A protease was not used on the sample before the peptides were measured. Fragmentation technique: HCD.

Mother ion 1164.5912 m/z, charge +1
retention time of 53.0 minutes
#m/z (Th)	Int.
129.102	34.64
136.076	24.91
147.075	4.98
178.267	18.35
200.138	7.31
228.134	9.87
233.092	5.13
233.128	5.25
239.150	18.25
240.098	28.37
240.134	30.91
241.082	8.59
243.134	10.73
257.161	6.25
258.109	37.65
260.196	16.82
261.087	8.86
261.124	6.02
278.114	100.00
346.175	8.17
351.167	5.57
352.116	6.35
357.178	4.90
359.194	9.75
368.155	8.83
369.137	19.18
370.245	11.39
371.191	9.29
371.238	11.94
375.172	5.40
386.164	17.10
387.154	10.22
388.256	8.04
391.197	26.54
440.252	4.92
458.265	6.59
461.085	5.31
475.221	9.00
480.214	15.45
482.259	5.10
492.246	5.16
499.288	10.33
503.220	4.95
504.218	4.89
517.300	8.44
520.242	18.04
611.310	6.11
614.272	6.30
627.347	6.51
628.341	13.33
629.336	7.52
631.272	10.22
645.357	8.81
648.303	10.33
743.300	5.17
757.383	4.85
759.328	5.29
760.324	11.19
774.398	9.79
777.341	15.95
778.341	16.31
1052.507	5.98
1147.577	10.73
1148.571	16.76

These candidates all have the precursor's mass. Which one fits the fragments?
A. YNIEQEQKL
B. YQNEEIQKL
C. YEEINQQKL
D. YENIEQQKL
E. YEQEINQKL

Option A. Per candidate, the matched b and y ions number 10 for A, 3 for B, 3 for C, 5 for D and 3 for E.

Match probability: 99%
Labelled peaks:
| m/z | ion |
|---|---|
| 278.114 | b2+ |
| 391.197 | b3+ |
| 136.076 | immonium Y |
| 520.242 | b4+ |
| 260.196 | y2+ |
| 777.341 | b6+ |
| 370.245 | y3-H2O+ |
| 499.288 | y4-H2O+ |
| 648.303 | b5+ |
| 387.154 | EQE internal |
| 631.272 | b5-NH3+ |
| 774.398 | y6+ |
| 371.191 | IEQ internal |
| 645.357 | y5+ |
| 517.300 | y4+ |
| 388.256 | y3+ |
| 627.347 | y5-H2O+ |
| 759.328 | b6-H2O+ |
| 492.246 | a4+ |
| 503.220 | b4-NH3+ |
| 357.178 | NIE internal |